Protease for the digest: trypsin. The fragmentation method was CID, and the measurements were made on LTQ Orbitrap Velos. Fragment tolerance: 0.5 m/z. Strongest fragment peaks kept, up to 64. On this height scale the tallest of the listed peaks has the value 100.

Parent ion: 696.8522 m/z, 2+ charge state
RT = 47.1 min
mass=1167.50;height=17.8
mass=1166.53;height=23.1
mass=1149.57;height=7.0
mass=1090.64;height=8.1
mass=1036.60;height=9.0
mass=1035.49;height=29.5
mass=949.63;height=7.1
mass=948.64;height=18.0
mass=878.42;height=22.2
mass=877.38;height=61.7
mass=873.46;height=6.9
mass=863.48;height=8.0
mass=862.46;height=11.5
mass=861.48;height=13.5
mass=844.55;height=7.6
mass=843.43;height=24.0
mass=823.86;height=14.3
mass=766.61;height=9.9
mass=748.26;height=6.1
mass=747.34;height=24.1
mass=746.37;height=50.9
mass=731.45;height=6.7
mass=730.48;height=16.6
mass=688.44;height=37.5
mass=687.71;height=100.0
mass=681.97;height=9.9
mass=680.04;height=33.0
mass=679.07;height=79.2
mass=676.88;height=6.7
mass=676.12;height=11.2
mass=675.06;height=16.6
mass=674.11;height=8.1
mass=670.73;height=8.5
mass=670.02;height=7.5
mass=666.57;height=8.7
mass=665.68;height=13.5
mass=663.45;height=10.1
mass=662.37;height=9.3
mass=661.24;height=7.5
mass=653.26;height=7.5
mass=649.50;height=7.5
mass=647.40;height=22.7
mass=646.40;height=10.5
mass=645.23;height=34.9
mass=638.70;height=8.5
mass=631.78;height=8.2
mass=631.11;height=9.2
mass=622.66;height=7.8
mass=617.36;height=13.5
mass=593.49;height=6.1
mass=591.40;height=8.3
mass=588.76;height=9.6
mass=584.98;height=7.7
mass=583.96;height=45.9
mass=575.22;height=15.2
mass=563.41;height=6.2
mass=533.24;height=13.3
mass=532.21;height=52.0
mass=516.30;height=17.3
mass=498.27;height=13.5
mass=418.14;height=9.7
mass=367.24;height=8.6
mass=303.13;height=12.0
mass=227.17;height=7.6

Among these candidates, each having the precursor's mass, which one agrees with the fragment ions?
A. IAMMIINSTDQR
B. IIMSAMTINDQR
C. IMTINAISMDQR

Answer: B
Matched b and y ions per candidate: 3 for A, 16 for B and 5 for C.

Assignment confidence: 0.99
Peak assignments: b2 227.17; y2 303.13; y3 418.14; b5-H2O 498.27; b5 516.30; y4 532.21; y4 M+1 533.24; y10++ 583.96; y5 645.23; y5 M+1 646.40; b6 647.40; prec-H2O++ 687.71; y6 746.37; y6 M+1 747.34; b8-H2O 843.43; b8-H2O M+1 844.55; b8 861.48; y7 877.38; y7 M+1 878.42; y9 1035.49; y9 M+1 1036.60; b10 1090.64; y10-NH3 1149.57; y10 1166.53; y10 M+1 1167.50